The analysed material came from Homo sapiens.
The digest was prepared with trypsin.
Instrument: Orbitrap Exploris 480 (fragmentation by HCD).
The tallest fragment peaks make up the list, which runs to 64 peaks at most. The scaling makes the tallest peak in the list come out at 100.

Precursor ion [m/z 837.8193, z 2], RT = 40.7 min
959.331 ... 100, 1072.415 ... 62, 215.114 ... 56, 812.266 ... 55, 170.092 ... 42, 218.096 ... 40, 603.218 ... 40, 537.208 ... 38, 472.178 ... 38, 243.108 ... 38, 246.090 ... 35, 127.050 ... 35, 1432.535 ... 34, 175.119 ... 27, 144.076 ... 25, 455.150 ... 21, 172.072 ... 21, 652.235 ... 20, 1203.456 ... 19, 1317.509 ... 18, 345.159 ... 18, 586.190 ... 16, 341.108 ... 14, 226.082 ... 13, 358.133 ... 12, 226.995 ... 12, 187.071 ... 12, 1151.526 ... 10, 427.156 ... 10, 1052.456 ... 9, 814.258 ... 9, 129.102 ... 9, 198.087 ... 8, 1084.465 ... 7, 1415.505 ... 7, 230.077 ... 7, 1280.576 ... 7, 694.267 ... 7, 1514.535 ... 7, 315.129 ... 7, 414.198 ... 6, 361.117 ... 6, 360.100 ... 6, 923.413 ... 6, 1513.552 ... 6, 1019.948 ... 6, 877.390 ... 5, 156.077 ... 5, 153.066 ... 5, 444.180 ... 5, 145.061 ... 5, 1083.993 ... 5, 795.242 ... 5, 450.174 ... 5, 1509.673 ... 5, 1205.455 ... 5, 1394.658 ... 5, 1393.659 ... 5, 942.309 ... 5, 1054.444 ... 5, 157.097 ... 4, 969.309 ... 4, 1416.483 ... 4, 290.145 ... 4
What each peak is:
175.12 → y1 +R
290.15 → y2 +D
450.17 → y3 +C[+57.0215]
537.21 → y4 +S
652.24 → y5 +D
812.27 → y6 +C[+57.0215]
959.33 → y7 +F
1072.42 → y8 +L
1203.46 → y9 +M
1317.51 → y10 +N
1432.54 → y11 +D
172.07 → b1 +[+57.0215]-N
243.11 → b2 +A
358.13 → b3 +D
472.18 → b4 +N
603.22 → b5 +M
795.24 → y6-NH3
942.31 → y7-NH3
1415.51 → y11-NH3
226.08 → b2-NH3
341.11 → b3-NH3
455.15 → b4-NH3
586.19 → b5-NH3
144.08 → a1
215.11 → a2
444.18 → a4
187.07 → int AD
218.10 → int NM-CO
230.08 → int DN
246.09 → int NM
361.12 → int DNM
Likeliest peptide: [+57.0215]-NADNMLFC[+57.0215]DSC[+57.0215]DR
Estimated confidence: 75%
Alternative assignments: none
Observed mass: 1673.624 Da